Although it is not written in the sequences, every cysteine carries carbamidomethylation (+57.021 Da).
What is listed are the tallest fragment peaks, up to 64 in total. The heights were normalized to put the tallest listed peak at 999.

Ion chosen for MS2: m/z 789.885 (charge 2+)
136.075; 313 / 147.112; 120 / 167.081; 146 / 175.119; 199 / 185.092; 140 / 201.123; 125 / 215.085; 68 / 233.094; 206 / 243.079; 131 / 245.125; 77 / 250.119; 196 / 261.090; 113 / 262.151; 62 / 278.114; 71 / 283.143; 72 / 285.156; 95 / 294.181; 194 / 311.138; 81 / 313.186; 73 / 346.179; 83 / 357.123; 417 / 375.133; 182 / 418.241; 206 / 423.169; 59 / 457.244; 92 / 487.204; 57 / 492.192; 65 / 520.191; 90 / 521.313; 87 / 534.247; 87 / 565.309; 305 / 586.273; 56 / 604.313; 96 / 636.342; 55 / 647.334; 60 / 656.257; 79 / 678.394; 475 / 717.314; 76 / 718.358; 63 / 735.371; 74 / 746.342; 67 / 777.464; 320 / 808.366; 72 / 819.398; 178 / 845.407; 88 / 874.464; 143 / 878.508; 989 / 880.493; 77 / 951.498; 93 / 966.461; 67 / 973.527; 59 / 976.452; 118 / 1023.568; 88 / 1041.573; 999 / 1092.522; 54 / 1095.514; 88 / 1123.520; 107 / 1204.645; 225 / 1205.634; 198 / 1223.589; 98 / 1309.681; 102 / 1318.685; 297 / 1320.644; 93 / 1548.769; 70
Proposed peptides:
1. EMNYYTVLFGVSR: 99%
Modified residues: none
Molecular formula: C72H107N17O21S
Explained intensity: 61%
Bonds covered: 10 of 12
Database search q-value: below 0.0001
Neutral mass: 1577.755 Da
Annotation: 175.119: y_1, 262.151: y_2, 418.241: y_4, 565.309: y_5, 678.394: y_6, 777.464: y_7, 878.508: y_8, 1041.573: y_9, 1204.645: y_10, 1318.685: y_11, 261.090: b_2, 375.133: b_3, 245.125: y_2-NH3, 1023.568: y_9-H2O, 243.079: b_2-H2O, 357.123: b_3-H2O, 520.191: b_4-H2O, 233.094: a_2, 201.123: internal TV, 250.119: internal NY-CO, 278.114: internal NY, 136.075: Imm-Y
Looks chimeric with: KMDLEEVMFYFK (2+, m/z 790.38): 147.112: y_1, 294.181: y_2, 457.244: y_3, 604.313: y_4, 746.342: b_6, 845.407: b_7, 976.452: b_8, 1123.520: b_9

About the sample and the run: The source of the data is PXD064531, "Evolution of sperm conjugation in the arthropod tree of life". Sample details: organism: Cuerna striata; material: spermatostyles (pooled from several males); extract: SDS-PAGE gel slice, in-gel tryptic digest; fraction: gel slice 2. Proteins were subjected to digestion with trypsin. Spectra from Orbitrap Fusion Lumos.